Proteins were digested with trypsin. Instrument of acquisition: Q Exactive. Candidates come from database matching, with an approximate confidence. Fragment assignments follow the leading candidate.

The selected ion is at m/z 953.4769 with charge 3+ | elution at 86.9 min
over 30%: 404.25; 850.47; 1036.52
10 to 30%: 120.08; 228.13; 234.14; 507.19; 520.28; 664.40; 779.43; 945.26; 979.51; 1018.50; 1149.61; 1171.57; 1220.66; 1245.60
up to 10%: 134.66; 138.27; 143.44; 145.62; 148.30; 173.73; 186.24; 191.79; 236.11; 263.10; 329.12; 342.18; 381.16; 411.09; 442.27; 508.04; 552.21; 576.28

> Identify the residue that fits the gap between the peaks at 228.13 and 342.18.
gap=114.05; residue=asparagine (N); residue mass=114.04

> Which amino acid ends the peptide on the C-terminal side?
Residue: lysine (K).

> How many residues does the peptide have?
26 residues in total.

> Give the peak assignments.
234.14 (y2 +SK), 404.25 (y4 +GL), 664.40 (y6 +FI), 779.43 (y7 +D), 850.47 (y8 +A), 979.51 (y9 +E), 1036.52 (y10 +G), 1149.61 (y11 +L), 1220.66 (y12 +A), 228.13 (b2 +VQ), 342.18 (b3 +N), 576.28 (b5 +YA), 1245.60 (b11), 1018.50 (y10-H2O), 263.10 (int. FD), 120.08 (immonium F)

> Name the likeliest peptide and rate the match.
{"VQNYALQNNISMFDALGEADFIGLSK": 0.99}

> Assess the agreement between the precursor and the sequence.
The theoretical m/z is 953.4725, which gives an error of +4.6 ppm.

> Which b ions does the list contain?
b2, b3, b5 and b11.

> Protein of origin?
ATP-dependent DNA helicase PcrA (pcrA, P64318), residues 425 to 450.